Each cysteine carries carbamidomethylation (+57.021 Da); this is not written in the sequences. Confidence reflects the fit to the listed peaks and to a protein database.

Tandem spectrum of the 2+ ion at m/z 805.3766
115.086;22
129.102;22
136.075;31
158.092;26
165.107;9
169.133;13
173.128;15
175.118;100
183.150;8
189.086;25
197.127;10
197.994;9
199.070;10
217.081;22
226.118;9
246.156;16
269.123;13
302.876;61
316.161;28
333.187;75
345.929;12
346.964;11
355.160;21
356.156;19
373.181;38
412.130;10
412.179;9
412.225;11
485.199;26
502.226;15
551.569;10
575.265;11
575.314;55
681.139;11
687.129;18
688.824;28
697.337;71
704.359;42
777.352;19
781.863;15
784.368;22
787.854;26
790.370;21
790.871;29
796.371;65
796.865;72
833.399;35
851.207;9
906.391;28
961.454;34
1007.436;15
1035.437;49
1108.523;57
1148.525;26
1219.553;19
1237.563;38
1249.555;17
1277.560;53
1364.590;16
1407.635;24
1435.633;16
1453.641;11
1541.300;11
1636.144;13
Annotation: {"175.12": "y1", "246.16": "y2", "333.19": "y3", "575.31": "y5", "704.36": "y6", "833.40": "y7", "961.45": "y8", "1108.52": "y9", "1237.56": "y10", "697.34": "y11++", "217.08": "b2", "373.18": "b3", "502.23": "b4", "777.35": "b6", "906.39": "b7", "1035.44": "b8", "1148.53": "b9", "1277.56": "b10", "1364.59": "b11", "1435.63": "b12", "158.09": "y1-NH3", "316.16": "y3-NH3", "1219.55": "y10-H2O", "688.82": "y11-NH3++", "199.07": "b2-H2O", "356.16": "b3-NH3", "485.20": "b4-NH3", "189.09": "a2", "1007.44": "a8", "1407.64": "a12", "796.37": "p-H2O++", "796.87": "p-NH3++"}
Putative IDs: {"SEREFQEQ[+0.9840]LESAR": "confident"}
Modifications: deamidation on Q8
Molecular formula: C66H104N20O27
Theoretical neutral mass: 1608.7380 Da
Bonds covered: 11 of 12
Protein: Methylcrotonoyl-CoA carboxylase subunit alpha, mitochondrial (Mccc1, Q99MR8)
Protein positions: 216-228
Stretches of unproven order: S1-E2

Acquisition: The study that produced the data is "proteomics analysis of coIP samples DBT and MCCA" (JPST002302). The sample was sourced from Mus musculus. Enzymatic digestion was performed using trypsin. Setup: Q Exactive, HCD.